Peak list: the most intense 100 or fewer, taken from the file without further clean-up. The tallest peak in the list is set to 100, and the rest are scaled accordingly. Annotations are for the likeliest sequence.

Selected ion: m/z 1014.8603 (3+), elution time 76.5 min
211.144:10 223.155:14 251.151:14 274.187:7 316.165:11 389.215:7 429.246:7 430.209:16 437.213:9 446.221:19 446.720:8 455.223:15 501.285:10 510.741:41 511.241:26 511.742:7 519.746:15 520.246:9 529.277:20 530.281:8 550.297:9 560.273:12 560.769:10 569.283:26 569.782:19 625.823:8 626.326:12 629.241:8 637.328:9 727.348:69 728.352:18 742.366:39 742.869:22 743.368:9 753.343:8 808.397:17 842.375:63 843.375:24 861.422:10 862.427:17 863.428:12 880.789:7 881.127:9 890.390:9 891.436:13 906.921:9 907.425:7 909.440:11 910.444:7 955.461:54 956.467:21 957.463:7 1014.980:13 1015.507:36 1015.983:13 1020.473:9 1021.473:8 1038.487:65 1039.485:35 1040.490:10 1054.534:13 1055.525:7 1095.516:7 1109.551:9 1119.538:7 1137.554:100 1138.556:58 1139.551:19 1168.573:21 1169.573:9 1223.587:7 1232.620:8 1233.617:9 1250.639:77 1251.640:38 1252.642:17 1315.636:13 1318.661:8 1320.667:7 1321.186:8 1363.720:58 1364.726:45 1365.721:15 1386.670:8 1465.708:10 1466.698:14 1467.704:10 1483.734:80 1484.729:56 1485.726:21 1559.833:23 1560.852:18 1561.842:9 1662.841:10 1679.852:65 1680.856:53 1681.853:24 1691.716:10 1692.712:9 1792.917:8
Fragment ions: nothing assigned
Candidate: unidentified

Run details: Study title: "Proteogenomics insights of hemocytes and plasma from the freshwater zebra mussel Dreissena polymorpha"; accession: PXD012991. The biological source of the sample is Dreissena polymorpha. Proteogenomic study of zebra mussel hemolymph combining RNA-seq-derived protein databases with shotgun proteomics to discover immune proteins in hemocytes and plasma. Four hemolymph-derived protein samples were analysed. Digestion of the proteins employed trypsin. These spectra were measured on Q Exactive.